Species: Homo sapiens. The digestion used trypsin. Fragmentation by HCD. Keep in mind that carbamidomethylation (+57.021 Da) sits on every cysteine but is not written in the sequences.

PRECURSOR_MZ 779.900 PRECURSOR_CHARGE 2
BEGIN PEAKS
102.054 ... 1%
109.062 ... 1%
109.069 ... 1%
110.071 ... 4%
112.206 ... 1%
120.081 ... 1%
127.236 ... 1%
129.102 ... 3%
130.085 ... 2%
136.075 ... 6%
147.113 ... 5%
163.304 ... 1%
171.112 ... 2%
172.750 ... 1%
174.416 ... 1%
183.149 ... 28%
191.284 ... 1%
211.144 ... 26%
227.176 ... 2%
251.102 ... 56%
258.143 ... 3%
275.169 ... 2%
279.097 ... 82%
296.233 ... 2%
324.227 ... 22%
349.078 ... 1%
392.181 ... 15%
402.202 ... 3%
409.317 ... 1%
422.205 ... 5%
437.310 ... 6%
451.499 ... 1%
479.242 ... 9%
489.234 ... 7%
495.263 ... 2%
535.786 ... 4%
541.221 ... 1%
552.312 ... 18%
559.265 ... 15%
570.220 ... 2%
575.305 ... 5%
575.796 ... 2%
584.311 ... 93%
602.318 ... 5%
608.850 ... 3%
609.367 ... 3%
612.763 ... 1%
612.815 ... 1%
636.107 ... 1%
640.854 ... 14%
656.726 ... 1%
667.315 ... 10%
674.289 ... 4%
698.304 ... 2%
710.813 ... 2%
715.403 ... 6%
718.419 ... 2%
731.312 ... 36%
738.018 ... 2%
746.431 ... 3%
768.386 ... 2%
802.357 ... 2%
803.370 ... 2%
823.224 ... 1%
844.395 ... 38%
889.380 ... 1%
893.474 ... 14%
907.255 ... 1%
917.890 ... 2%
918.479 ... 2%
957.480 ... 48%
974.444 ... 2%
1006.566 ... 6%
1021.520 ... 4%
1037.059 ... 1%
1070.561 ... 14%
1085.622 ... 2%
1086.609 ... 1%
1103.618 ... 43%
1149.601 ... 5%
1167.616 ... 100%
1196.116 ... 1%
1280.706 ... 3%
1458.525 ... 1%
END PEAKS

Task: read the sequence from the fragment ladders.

At charge 2+, a precursor m/z of 779.900 gives a neutral mass of 1557.785 Da.

Beginning at water plus a proton (19.018), read the y ions from the C-terminus:
y1 147.113: +128.095 = K
y2 275.169: +128.056 = Q
y3 422.205: +147.036 = M(+15.99)
y4 559.265: +137.060 = H
y5 674.289: +115.024 = D
y6 731.312: +57.023 = G
y7 844.395: +113.083 = L/I
y8 957.480: +113.085 = L/I
y9 1070.561: +113.081 = L/I
y10 1167.616: +97.055 = P
y11 1280.706: +113.090 = L/I
From the last y ion up to MH+: 278.09 = a gap (could be D + Y, or M + M(+15.99), in either order)

Reading from the N-terminal end, the b series starts at a proton (1.007):
b2 279.097: +278.090 = a gap (could be D + Y, or F + M, or M + M(+15.99), in either order)
b3 392.181: +113.084 = L/I
b4 489.234: +97.053 = P
b5 602.318: +113.084 = L/I
b6 715.403: +113.085 = L/I

So far the sequence reads [278.090 Da]LPLLLGDHM(ox)QK, with masses in place of the unread parts. Mass does not tell L from I, so L stands for either.

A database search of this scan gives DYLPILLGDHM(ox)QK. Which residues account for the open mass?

DY accounts for the 278.090 gap (calc. 278.090).
The whole peptide comes to 1557.786 Da, against 1557.785 measured.

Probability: 99%
Peaks accounted for: y10 = 1167.616, y10²⁺ = 584.311, b2 = 279.097, a2 = 251.102, y8 = 957.480, y10-CH4SO = 1103.618, y7 = 844.395, y6 = 731.312, int LP-CO = 183.149, int LP = 211.144, int LPI = 324.227, y10-CH4SO²⁺ = 552.312, b3 = 392.181, y4 = 559.265, y11²⁺ = 640.854, y9 = 1070.561, y6-CH4SO = 667.315, y8²⁺ = 479.242, b4 = 489.234, b6 = 715.403, int LPIL = 437.310, y9-CH4SO = 1006.566, imm(Y) = 136.075, y10-H2O²⁺ = 575.305, y10-H2O = 1149.601, b5 = 602.318, y3 = 422.205, y1 = 147.113, imm(H) = 110.071, y5 = 674.289, y9²⁺ = 535.786, y11 = 1280.706, y11-CH4SO²⁺ = 608.850, y1-H2O = 129.102, y2-NH3 = 258.143, int LG = 171.112, y2 = 275.169, y1-NH3 = 130.085, y10-NH3²⁺ = 575.796, int IL = 227.176, y4-CH4SO = 495.263